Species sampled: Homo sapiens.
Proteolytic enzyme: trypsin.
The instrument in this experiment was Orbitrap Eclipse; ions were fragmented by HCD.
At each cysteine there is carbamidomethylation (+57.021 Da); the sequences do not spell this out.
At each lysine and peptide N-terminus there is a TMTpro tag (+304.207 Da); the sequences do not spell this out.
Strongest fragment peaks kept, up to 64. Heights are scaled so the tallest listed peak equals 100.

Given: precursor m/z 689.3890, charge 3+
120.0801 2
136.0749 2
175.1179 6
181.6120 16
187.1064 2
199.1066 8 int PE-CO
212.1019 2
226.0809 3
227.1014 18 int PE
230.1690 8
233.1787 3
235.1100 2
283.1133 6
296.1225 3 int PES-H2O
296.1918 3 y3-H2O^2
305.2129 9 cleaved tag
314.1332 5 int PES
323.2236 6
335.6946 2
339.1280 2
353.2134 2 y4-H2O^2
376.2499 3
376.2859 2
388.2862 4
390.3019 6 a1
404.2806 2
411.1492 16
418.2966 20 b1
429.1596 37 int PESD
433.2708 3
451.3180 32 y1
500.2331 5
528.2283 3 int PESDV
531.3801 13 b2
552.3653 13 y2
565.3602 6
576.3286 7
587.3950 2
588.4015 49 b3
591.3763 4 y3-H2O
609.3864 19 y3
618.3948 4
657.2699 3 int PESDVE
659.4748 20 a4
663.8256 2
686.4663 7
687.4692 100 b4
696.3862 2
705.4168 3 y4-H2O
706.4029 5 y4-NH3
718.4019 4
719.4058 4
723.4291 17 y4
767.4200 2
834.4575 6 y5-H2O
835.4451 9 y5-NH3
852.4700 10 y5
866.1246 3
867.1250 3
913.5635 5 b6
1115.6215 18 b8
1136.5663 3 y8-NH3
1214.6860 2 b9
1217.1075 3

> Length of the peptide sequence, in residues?
The peptide is 14 residues long.

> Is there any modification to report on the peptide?
No, none to report.

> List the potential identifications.
LIGVPESDVENGTK - 99%

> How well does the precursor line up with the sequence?
The calculated m/z equals 689.3924; accordingly, the error equals -4.9 ppm.

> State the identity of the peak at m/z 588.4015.
At m/z 588.4015: b3, corresponding to the first 3 residues (LIG), charge 1+.

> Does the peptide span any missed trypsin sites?
Missed sites: 0.

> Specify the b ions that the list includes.
b1, b2, b3, b4, b6, b8 and b9.